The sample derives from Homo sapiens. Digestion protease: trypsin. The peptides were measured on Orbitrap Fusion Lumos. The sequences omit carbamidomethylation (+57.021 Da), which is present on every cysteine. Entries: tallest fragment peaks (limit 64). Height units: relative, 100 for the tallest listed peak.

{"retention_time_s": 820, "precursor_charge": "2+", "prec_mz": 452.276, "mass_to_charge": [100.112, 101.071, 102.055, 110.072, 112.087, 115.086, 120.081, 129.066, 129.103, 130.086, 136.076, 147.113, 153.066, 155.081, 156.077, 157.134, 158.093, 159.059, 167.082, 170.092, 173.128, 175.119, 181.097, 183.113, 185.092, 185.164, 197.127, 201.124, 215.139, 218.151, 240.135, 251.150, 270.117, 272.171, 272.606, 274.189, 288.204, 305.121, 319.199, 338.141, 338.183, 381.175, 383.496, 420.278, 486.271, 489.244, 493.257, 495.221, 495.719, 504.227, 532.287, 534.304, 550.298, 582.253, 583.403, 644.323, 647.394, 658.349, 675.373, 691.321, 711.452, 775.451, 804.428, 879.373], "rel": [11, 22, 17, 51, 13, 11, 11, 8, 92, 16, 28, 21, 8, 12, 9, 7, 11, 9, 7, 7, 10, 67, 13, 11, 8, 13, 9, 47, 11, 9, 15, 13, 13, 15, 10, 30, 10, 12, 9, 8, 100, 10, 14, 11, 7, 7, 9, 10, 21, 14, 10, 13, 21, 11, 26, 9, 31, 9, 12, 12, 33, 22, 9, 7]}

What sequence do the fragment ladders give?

Converting the precursor at m/z 452.276 (2+) to neutral mass gives 902.537 Da.

y series read C-terminus first; origin at water plus a proton (19.018):
y1 175.119: +156.101 = R
y2 274.189: +99.070 = V
y4 534.304: +260.115 = a gap (could be L/I + M(+15.99), or P + Y, in either order)
y5 647.394: +113.090 = L/I
y6 775.451: +128.057 = Q
From the final y ion to the full peptide (MH+): 128.09 = K

So far the sequence reads KQL<260.115>VR, with masses in place of the unread parts. Leu and Ile weigh the same, so both are written L.

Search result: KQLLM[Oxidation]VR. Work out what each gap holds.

260.115 = LM[Oxidation] (calculated 260.119)
Calculated mass 902.537 Da; observed 902.537 Da.

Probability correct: 0.99
Identified fragments: imm(Q) (101.071) | imm(R-NH3) (112.087) | y1-NH3 (158.093) | y1 (175.119) | b2-NH3 (240.135) | y2 (274.189) | prec-CH4SO²⁺ (420.278) | y4 (534.304) | y5 (647.394) | y6-CH4SO (711.452) | y6 (775.451)